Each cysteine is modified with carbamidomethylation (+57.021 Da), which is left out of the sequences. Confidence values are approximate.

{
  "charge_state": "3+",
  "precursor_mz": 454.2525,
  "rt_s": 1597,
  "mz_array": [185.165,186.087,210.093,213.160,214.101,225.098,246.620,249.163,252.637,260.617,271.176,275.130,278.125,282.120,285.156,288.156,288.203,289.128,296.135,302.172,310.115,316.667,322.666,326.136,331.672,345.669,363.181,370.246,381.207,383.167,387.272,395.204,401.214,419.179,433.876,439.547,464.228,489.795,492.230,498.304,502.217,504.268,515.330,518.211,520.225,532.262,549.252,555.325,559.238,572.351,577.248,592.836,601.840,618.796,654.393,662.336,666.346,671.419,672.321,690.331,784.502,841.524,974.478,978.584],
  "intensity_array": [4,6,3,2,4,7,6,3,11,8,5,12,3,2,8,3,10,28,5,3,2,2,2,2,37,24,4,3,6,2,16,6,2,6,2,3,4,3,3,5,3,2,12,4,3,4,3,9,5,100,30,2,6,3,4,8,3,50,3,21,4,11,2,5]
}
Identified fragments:
y2 288.203
y3 387.272
y4 515.330
y5 572.351
y6 671.419
y7 784.502
y8 841.524
y9 978.584
y9++ 489.795
y11++ 601.840
b3 296.135
b4 383.167
b5 520.225
b5++ 260.617
b6 577.248
b6++ 289.128
b7 690.331
b7++ 345.669
b8++ 395.204
b10 974.478
y2-NH3 271.176
y3-NH3 370.246
y4-NH3 498.304
y5-NH3 555.325
y6-NH3 654.393
y11-H2O++ 592.836
b3-H2O 278.125
b5-H2O 502.217
b6-H2O 559.238
b7-H2O 672.321
a5 492.230
a6 549.252
a7 662.336
LV-CO internal 185.165
GQ internal 186.087
LV internal 213.160
HS internal 225.098
SHG internal 282.120
VGQ internal 285.156
HSHG internal 419.179
Best hit: SAHSHGLVGQVLR, 0.99
Modified residues: none | Elemental formula: C58H97N21O17 | Calculated mass: 1359.7371 Da | Mass error: -1.1 ppm | Cleavages seen: 10 of 12 | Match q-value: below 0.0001 | Organism: Chaetomium thermophilum | Residues whose order the peaks leave open: S1-A2, L12-R13

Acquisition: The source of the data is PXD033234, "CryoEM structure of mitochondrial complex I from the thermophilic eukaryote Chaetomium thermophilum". The biological source of the sample is Thermochaetoides thermophila. Experimental condition: material: purified mitochondrial complex I. Cleaved with trypsin. Instrument = Orbitrap Fusion Lumos; fragmentation = HCD.